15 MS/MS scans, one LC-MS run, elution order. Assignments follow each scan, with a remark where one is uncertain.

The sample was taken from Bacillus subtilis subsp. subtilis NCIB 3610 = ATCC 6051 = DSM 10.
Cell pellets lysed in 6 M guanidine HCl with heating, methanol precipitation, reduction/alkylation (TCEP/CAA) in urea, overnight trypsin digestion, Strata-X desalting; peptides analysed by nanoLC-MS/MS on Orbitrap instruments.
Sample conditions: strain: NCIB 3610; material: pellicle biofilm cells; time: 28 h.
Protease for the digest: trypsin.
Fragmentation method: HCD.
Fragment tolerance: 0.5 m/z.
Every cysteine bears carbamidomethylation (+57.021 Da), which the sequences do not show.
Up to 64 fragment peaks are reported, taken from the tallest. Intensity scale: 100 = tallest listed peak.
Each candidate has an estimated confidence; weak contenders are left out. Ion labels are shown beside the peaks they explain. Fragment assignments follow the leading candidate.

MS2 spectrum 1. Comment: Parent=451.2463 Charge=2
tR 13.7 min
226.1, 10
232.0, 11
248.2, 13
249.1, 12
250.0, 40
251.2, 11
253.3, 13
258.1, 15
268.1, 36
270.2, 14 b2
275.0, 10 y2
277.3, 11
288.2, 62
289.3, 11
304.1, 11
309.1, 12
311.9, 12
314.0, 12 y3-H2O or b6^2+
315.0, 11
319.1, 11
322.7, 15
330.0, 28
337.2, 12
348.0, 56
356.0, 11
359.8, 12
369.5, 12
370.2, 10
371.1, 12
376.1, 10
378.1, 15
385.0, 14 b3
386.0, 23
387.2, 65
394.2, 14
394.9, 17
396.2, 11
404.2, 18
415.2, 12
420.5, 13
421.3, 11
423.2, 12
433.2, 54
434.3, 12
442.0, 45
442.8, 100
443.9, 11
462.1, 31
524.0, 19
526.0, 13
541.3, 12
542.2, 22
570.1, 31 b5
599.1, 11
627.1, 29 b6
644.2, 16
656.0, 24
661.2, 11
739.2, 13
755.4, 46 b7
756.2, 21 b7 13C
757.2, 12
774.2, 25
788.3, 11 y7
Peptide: LRDGQGQK, 80%; alternatively something unlisted, 20%

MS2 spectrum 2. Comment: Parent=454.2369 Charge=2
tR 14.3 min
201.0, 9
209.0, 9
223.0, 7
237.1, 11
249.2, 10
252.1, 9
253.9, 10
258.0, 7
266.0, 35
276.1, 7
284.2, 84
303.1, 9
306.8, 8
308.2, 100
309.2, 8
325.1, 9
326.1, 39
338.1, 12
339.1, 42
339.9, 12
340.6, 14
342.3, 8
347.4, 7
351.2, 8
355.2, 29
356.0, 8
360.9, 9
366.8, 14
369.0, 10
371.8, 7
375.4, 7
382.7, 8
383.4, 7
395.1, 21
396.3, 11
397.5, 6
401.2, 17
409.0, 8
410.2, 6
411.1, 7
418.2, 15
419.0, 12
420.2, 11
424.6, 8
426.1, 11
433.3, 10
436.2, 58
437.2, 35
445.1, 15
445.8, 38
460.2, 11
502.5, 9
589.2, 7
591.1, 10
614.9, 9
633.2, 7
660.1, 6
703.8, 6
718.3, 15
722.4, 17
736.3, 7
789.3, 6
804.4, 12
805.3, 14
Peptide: none found

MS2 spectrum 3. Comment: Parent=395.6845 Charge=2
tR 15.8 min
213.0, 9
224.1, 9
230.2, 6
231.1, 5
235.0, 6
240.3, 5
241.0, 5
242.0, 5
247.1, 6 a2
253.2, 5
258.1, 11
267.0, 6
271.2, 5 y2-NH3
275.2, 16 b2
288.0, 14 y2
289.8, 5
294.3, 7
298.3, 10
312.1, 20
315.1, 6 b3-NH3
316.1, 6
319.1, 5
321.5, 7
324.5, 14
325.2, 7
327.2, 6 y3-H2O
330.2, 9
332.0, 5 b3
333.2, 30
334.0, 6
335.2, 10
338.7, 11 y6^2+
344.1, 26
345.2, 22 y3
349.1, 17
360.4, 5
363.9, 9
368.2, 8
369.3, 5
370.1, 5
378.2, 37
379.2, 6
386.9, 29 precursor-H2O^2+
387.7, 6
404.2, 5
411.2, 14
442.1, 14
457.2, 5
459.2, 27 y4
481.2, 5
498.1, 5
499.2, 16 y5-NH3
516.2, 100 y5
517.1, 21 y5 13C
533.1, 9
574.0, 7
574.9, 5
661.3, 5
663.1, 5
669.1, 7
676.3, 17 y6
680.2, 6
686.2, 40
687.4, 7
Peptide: NCGNGLR, 85%; alternatively something unlisted, 15%
PTMs: only the fixed ones

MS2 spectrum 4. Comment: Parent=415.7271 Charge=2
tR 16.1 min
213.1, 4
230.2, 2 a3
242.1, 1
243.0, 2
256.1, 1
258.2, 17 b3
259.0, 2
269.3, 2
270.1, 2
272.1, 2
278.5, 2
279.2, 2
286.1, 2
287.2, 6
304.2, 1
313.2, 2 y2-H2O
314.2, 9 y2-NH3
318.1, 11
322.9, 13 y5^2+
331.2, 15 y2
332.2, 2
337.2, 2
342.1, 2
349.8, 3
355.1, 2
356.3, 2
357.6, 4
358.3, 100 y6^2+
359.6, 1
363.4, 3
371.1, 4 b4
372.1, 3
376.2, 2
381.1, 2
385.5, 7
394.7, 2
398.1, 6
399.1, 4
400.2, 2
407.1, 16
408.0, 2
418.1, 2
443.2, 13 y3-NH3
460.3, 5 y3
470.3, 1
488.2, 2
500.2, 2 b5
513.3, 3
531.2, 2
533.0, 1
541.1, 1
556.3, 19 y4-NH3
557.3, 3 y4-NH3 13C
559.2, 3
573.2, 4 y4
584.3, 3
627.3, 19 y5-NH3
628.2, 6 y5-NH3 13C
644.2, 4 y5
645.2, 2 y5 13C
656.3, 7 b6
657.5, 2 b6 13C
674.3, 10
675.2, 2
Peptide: DAALERR, 90%
PTMs: none

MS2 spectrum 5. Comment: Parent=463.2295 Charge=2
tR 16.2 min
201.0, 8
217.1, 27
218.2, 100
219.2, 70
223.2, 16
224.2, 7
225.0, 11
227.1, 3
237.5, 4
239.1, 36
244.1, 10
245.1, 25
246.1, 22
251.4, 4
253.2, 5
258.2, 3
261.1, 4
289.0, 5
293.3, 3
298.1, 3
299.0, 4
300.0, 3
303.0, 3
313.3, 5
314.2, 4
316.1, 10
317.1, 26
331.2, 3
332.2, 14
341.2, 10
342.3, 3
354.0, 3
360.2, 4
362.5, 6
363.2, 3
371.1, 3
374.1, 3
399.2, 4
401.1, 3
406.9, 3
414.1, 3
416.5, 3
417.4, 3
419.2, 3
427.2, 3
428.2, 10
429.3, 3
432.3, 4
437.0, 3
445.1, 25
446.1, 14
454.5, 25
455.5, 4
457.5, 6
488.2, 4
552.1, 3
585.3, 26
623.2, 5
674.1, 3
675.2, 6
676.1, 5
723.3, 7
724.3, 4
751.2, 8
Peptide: not identified

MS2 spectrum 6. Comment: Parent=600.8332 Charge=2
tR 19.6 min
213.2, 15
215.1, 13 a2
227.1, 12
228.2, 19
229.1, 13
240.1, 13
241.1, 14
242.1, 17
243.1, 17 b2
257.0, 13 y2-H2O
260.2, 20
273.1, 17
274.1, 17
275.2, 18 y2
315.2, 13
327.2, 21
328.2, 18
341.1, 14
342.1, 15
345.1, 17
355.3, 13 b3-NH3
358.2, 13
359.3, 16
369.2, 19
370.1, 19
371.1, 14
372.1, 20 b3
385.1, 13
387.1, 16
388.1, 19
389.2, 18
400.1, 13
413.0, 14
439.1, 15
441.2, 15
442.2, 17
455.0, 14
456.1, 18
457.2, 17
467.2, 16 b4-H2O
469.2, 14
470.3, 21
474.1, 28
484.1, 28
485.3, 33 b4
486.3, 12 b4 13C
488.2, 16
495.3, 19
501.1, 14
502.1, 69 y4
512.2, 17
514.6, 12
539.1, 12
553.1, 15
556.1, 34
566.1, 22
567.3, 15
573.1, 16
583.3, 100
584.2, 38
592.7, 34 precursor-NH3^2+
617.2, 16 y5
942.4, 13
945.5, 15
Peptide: KNEIVDINQK, 65%; alternatively something unlisted, 35%

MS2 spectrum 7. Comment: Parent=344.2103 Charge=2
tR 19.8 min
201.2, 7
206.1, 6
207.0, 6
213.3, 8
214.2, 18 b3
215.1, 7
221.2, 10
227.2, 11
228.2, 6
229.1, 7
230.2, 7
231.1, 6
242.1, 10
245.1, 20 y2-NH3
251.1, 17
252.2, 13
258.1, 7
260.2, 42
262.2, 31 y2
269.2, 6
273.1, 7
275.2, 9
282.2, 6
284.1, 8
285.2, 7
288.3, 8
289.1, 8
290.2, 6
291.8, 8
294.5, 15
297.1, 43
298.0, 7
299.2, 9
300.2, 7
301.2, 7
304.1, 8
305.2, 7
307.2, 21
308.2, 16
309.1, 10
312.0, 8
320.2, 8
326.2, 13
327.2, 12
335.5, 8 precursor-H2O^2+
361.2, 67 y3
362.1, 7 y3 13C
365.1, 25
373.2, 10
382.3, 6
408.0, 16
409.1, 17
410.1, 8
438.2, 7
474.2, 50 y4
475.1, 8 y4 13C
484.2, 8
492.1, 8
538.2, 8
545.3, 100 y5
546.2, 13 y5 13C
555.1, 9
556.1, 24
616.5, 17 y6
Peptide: AAALVSR, 80%; alternatively something unlisted, 20%

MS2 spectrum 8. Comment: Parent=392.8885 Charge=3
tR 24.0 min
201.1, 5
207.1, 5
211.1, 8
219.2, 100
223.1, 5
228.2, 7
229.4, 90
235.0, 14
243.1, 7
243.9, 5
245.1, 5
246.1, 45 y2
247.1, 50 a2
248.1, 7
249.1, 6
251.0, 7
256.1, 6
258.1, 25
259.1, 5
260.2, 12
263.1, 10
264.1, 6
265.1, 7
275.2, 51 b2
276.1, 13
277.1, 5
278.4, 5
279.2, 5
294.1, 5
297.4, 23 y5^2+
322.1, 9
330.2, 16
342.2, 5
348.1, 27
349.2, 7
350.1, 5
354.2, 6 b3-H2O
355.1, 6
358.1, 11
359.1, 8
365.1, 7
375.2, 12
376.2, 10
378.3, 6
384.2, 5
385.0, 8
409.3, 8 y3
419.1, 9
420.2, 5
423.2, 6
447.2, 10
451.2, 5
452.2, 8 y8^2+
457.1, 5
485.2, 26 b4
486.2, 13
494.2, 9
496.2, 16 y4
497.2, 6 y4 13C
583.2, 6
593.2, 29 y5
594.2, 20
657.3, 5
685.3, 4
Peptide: HHPLVPSYVK, 60%; alternatively something unlisted, 40%

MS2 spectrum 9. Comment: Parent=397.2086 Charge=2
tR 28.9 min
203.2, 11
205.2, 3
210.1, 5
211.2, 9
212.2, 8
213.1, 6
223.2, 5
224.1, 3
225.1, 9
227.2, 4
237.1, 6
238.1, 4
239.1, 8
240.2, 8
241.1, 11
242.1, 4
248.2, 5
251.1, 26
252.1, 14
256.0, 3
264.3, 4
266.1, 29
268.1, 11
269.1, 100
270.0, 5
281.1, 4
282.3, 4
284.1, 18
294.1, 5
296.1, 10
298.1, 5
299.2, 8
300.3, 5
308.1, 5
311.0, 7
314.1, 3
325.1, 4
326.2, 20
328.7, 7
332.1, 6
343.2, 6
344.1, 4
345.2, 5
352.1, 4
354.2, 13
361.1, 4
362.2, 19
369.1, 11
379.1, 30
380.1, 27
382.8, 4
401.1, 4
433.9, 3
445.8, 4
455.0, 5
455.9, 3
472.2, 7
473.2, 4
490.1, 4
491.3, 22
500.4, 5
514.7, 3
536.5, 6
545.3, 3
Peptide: no peptide assigned

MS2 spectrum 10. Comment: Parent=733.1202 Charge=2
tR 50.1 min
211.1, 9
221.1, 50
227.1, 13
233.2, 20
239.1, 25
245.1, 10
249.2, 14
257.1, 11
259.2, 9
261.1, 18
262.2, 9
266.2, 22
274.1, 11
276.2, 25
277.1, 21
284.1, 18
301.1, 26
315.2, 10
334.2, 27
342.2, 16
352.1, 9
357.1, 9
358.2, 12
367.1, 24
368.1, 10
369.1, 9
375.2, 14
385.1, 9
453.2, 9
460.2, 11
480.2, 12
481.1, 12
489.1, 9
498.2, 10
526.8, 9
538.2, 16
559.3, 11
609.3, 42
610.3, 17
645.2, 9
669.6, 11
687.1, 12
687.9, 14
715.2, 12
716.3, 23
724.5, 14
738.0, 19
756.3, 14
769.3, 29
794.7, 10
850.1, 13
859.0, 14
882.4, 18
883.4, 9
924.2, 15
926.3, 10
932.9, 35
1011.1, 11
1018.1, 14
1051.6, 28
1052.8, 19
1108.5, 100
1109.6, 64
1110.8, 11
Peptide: no peptide assigned

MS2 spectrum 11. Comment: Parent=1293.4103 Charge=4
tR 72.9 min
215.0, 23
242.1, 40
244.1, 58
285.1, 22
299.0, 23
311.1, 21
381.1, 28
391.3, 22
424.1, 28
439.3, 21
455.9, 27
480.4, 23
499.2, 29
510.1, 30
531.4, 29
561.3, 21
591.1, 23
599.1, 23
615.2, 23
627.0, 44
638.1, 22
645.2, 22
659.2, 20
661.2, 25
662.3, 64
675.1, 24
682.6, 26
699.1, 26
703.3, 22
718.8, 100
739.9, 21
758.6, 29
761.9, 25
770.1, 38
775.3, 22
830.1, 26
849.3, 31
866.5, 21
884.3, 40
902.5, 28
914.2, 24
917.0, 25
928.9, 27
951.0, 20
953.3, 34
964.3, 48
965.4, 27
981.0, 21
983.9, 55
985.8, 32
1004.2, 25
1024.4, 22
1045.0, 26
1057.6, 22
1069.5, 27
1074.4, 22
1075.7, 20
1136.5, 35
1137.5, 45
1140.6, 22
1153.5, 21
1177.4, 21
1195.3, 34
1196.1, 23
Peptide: unidentified

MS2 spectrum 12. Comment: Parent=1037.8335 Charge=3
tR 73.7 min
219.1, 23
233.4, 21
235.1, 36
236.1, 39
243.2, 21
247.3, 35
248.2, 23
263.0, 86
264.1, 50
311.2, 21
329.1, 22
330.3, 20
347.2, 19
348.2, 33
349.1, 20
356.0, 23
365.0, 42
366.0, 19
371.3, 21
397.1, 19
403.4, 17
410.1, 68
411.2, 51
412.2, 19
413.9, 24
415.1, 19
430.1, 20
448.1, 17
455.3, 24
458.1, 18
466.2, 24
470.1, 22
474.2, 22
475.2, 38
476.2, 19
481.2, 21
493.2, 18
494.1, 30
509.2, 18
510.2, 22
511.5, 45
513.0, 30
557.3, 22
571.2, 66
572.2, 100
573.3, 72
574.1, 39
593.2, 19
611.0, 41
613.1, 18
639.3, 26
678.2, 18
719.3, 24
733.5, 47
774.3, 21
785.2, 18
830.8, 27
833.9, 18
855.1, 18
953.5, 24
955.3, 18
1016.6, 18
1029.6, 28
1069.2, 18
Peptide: unidentified

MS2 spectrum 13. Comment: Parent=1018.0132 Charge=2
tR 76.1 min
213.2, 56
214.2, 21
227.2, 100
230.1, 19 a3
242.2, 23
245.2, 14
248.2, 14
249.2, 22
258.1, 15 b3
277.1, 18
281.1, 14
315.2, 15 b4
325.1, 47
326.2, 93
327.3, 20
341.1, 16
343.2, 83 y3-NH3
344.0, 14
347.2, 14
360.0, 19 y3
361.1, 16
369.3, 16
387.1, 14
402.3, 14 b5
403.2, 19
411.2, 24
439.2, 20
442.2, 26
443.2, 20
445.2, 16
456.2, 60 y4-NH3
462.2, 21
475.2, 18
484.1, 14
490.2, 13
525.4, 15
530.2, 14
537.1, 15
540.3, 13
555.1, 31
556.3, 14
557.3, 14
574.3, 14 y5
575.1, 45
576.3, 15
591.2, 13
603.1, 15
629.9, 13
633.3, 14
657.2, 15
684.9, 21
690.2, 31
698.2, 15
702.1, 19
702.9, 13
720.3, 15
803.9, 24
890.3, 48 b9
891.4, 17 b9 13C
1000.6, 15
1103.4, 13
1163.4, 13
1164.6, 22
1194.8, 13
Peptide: AGEGSFQVNDGKLTGTINAR, 30%; alternatively something unlisted, 70%

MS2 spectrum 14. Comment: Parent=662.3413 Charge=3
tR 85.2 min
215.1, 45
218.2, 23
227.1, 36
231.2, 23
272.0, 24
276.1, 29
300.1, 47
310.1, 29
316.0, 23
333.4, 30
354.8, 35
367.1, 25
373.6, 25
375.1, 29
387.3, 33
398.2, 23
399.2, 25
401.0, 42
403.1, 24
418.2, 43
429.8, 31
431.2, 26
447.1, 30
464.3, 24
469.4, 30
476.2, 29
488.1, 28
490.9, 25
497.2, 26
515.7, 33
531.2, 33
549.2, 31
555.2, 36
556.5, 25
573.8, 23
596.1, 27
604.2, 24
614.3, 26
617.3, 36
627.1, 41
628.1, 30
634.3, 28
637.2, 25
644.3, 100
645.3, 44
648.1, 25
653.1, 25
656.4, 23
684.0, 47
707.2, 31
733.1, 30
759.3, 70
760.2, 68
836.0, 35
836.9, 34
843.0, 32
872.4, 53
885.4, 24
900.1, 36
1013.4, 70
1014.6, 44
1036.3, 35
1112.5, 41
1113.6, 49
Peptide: unidentified

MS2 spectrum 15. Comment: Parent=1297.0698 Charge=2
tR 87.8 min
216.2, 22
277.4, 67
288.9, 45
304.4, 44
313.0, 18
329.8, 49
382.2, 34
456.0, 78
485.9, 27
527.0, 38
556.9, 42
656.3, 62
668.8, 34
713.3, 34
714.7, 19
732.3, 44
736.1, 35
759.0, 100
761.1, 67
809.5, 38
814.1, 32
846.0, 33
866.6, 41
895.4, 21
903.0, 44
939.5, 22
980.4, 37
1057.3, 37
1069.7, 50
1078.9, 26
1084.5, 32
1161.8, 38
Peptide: not identified